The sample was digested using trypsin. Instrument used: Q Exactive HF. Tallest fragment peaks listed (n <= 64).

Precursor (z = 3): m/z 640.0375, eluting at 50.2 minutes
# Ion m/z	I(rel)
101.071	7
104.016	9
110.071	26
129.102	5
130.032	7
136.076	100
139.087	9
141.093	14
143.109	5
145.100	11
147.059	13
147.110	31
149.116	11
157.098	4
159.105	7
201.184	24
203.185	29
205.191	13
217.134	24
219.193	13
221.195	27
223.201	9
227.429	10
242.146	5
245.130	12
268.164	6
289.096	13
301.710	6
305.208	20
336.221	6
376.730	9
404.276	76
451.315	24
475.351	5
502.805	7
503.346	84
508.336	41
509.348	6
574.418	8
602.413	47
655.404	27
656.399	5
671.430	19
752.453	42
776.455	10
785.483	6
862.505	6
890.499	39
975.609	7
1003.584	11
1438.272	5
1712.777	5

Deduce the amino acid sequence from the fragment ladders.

Precursor neutral mass is 1917.091 Da (m/z 640.0375, charge state 3+).

y series from the C-terminal end, starting value H2O + H+ (19.018):
y1 451.315: +432.297 = K(+304.21)
y2 508.336: +57.021 = G
y3 655.404: +147.068 = F
y4 752.453: +97.049 = P
MH+ exceeds the last y ion by 1165.64, corresponding to a stretch that the mass alone does not identify

b ladder, read from the N-terminal end, beginning with a proton (1.007):
b1 404.276: +403.269 = V with the terminal +304.21
b2 503.346: +99.070 = V
b3 602.413: +99.067 = V
b? 776.455: +174.042 = a stretch that the mass alone does not identify
b? 890.499: +114.044 = N
b? 1003.584: +113.085 = L/I

The complement of y 752.453 lies 163.07 from b 1003.584: Y

The steps fix [iTRAQ8plex]-VVV<174.042>NLYPFGK[iTRAQ8plex], where a mass stands for residues that they leave open. Read L as L or I.

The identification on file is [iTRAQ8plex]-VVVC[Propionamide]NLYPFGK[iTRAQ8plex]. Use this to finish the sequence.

C[Propionamide] accounts for the 174.042 gap (calc. 174.046).
Calculated mass 1917.101 Da; observed 1917.091 Da.

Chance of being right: 90%
Annotation:
mz,ion
451.315,y(1)
508.336,y(2)
655.404,y(3)
752.453,y(4)
376.730,y(4)^2
404.276,b(1)
503.346,b(2)
602.413,b(3)
776.455,b(4)
890.499,b(5)
1003.584,b(6)
475.351,a(2)
574.418,a(3)
862.505,a(5)
289.096,C[Propionamide]N internal
136.076,imm Y
305.208,tag ion